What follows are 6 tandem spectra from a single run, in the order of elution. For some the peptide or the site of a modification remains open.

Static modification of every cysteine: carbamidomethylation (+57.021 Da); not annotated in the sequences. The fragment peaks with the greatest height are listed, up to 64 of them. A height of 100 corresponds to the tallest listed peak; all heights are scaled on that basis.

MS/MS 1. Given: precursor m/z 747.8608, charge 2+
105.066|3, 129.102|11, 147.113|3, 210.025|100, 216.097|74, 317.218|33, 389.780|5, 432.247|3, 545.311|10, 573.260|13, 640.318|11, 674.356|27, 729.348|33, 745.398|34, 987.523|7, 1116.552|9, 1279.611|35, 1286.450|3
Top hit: SQYEQ[+0.9840]LAEQNRK (confident)
Marked peaks:
y1-H2O	129.102
y1	147.113
b2	216.097
y4	545.311
y10(2+)	640.318
y5	674.356
y6	745.398
y8	987.523
y9	1116.552
y10	1279.611

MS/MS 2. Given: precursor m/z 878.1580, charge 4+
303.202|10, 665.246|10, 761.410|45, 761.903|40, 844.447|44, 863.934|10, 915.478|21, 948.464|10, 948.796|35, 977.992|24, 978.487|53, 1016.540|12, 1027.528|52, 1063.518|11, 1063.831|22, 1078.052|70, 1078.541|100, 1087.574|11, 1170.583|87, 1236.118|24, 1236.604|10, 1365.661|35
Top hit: TAM[+15.9949]CNALEEMGQTVEVHHHEVATAGQNEIGVK picked at isotope +3 (likely); TAMCNALEEM[+15.9949]GQTVEVHHHEVATAGQNEIGVK picked at isotope +3 (unlikely)
Marked peaks, assuming the first:
y3	303.202
b6	665.246
y8	844.447
y16(2+)	863.934
y9	915.478
y18(2+)	977.992
y18(2+) M+1	978.487
y10	1016.540
y19(2+)	1027.528
y20(2+)	1078.052
y11	1087.574
y22(2+)	1170.583
y23(2+)	1236.118

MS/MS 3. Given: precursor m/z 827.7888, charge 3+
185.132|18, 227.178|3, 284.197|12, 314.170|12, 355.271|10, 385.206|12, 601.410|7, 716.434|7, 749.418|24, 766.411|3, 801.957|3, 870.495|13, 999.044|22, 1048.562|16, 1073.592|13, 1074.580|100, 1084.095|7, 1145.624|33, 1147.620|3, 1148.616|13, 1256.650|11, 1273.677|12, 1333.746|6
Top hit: ALEAVEQHGIVFIDEIDKVAKR picked at isotope +1 (confident)
Marked peaks:
b2	185.132
b3	314.170
b4	385.206
y5	601.410
y6	716.434
y14(2+)	801.957
y15(2+)	870.495
y17(2+)	999.044
b10	1048.562
y9	1073.592
y19(2+)	1084.095
b11	1147.620
y20(2+)	1148.616
y11	1333.746

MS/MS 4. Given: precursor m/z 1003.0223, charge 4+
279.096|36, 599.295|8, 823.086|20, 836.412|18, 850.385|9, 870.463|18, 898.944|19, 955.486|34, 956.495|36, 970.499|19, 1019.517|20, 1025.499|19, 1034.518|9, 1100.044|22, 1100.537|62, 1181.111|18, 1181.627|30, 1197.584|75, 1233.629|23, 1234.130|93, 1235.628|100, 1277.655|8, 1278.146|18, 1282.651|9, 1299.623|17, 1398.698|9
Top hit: GAGLDVFVHEPLPIDSPLLQLDNVVATPHIGSATEETR picked at isotope +1 (possible)
Marked peaks:
y11(2+)	599.295
y8	850.385
y17(2+)	898.944
y18(2+)	955.486
y35(4+)	956.495
y19(2+)	1019.517
b10	1025.499
y10	1100.537
y22(2+)	1181.111
y11	1197.584
b12	1235.628

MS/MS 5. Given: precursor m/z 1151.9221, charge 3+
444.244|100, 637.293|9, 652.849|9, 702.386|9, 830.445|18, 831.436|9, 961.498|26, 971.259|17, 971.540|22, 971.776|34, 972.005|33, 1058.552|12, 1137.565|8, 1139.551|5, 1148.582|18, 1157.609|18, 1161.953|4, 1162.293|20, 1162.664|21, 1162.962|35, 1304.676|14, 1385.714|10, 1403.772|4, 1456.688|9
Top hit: GDVHDIGKNIVGVVLGCNGYDIVDLGVMVPAEK picked at isotope +1 (likely); GDVHDIGKNIVGVVLGCN[+0.9840]GYDIVDLGVMVPAEK (unlikely)
Marked peaks, assuming the first:
y4	444.244
b6	637.293
b13(2+)	652.849
b14(2+)	702.386
y8	830.445
y10	1058.552
b22-H2O(2+)	1139.551
b22(2+)	1148.582
y11	1157.609
b13	1304.676
y13	1385.714
b14	1403.772

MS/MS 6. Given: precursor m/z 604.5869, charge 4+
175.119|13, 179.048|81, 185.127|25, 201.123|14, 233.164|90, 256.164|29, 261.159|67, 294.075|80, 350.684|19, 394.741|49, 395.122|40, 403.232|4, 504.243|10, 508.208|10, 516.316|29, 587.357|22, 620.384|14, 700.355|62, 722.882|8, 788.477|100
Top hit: FLVTAADVIHSWWVPAFAVKR picked at isotope +2 (possible)
Marked peaks:
y1	175.119
internal VT	201.123
a2	233.164
b2	261.159
y7(2+)	394.741
y5	620.384
y7	788.477

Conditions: This one is from Pseudomonas putida KT2440. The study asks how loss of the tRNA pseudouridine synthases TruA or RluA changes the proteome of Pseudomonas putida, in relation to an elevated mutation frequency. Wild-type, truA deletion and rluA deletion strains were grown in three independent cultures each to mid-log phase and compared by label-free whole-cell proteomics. Sample conditions: strain: PaW85 (KT2440 isogenic); material: whole cells; genotype: rluA deletion; medium: M9 glucose + casamino acids; time: mid-log phase. The proteins underwent trypsin digestion. Instrument: LTQ Orbitrap XL.